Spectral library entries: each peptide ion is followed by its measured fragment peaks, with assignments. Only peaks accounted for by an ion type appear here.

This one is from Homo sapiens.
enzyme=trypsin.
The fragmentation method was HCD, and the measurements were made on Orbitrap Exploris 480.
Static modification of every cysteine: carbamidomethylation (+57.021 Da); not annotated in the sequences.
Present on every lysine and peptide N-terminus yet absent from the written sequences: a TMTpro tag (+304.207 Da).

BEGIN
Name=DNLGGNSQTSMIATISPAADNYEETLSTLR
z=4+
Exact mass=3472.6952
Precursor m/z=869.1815
# mass	Abund %	Ion
136.08	86	imm(Y)
141.10	28	int PA-CO
157.10	19	int SP-CO
169.10	48	int PA
175.12	64	y1
185.09	26	int SP
185.13	17	int IA
201.12	18	int IS
216.10	20	int SQ
240.13	24	int PAA
256.13	27	int SPA
288.20	16	y2
305.21	18	intact tag
355.16	45	int PAAD
389.25	17	y3
420.24	28	b1
476.28	57	y4
534.28	92	b2
589.37	30	y5
619.37	19	a3
647.37	100	b3
690.41	58	y6
704.39	68	b4
761.41	69	b5
819.46	69	y7
875.45	74	b6
948.50	91	y8
962.49	44	b7
1090.55	28	b8
1111.56	41	y9
1225.61	45	y10
1340.63	35	y11
1411.67	38	y12
1482.71	18	y13
1579.76	59	y14
1666.79	26	y15
END
Conf.: high

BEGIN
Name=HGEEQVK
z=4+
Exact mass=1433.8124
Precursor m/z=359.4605
# mass	Abund %	Ion
110.07	62	imm(H)
221.64	53	b1^2+
250.15	36	b2^2+
305.21	62	intact tag
305.67	7	b3-H2O^2+
314.67	59	b3^2+
370.19	17	b4-H2O^2+
379.19	50	b4^2+
414.28	16	a1
442.27	34	b1
451.32	100	y1
499.29	11	b2
628.34	12	b3
757.38	11	b4
END
Conf.: fairly high

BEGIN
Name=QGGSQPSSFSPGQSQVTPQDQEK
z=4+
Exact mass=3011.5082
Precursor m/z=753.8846
# mass	Abund %	Ion
120.08	24	imm(F)
155.08	5	int PG
157.10	9	int PS-CO
167.08	9	int PS-H2O
185.09	12	int PS
198.09	9	int SQ-H2O
198.12	8	int QP-CO
207.11	5	int SF-CO
216.10	16	int SQ
226.12	23	int QP
235.11	5	int SF
244.09	5	int QD
283.14	29	int PGQ
305.21	11	intact tag
341.15	15	int PQD
370.17	14	int GSQP
433.27	27	b1
451.32	47	y1
469.20	5	int PQDQ
490.29	10	b2
498.23	15	int PGQSQ
506.22	6	int PSSFS
516.27	8	y6-NH3^2+
524.78	30	y6^2+
547.32	26	b3
562.35	5	y2-H2O
580.36	30	y2
597.30	8	int PGQSQV
606.35	6	a4
616.34	12	b4-H2O
634.35	28	b4
691.39	12	y3-NH3
708.42	19	y3
734.41	18	a5
744.40	14	b5-H2O
762.41	100	b5
823.45	31	y4
934.48	6	y5-NH3
946.49	7	b7
1015.51	9	b8-H2O
1033.52	7	b8
1048.56	46	y6
1149.61	12	y7
1180.59	6	b9
1267.62	10	b10
END
Conf.: high

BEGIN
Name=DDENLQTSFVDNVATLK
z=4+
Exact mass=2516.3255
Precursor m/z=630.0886
# mass	Abund %	Ion
120.08	40	imm(F)
173.09	4	int AT
186.12	8	int NV-CO
207.11	7	int SF-CO
214.12	6	int NV
219.15	5	int FV-CO
228.13	6	int NL
230.08	14	int DN
235.11	7	int SF
242.15	5	int LQ
247.14	5	int FV
305.21	12	intact tag
318.14	8	int TSF-H2O
329.15	12	int VDN
336.16	3	int TSF
362.17	4	int FVD
420.24	11	b1
451.32	92	y1
535.27	34	b2
564.40	34	y2
636.32	4	a3
664.31	38	b3
665.45	37	y3
718.48	16	y4-H2O
736.49	25	y4
750.36	10	a4
778.35	100	b4
863.44	9	a5
891.44	35	b5
1019.50	11	b6
1189.56	4	b8-H2O
END
Conf.: high

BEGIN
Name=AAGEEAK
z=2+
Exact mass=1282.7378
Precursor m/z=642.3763
# mass	Abund %	Ion
258.11	6	int AGE
305.21	66	intact tag
348.26	38	a1
376.25	100	b1
387.15	6	int AGEE
451.32	81	y1
476.32	11	a3
504.31	50	b3
522.36	65	y2
605.36	20	a4
633.35	51	b4
633.39	6	y3-H2O
651.40	41	y3
734.40	21	a5
762.39	88	b5
780.44	35	y4
805.44	8	a6
833.43	45	b6
890.49	9	y6-H2O
891.47	15	y6-NH3
908.50	26	y6
END
Conf.: high

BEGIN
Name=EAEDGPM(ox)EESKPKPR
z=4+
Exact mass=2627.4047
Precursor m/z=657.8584
# mass	Abund %	Ion
112.09	10	imm(R-NH3)
175.12	21	y1
255.14	12	y2-NH3
272.17	29	y2
305.21	26	intact tag
401.27	15	y4^2+
406.26	11	a1
434.26	46	b1
440.96	9	y6^3+
505.29	36	b2
627.35	11	y11^3+
634.34	31	b3
641.86	43	p-CH4SO^4+
642.11	49	p-CH4SO^4+ isotope
660.93	12	y6^2+
721.37	11	a4
725.46	9	y7^2+
725.96	9	y7^2+ isotope
749.36	100	b4
784.50	15	y4-NH3
801.52	36	y4
806.38	61	b5
END
Conf.: high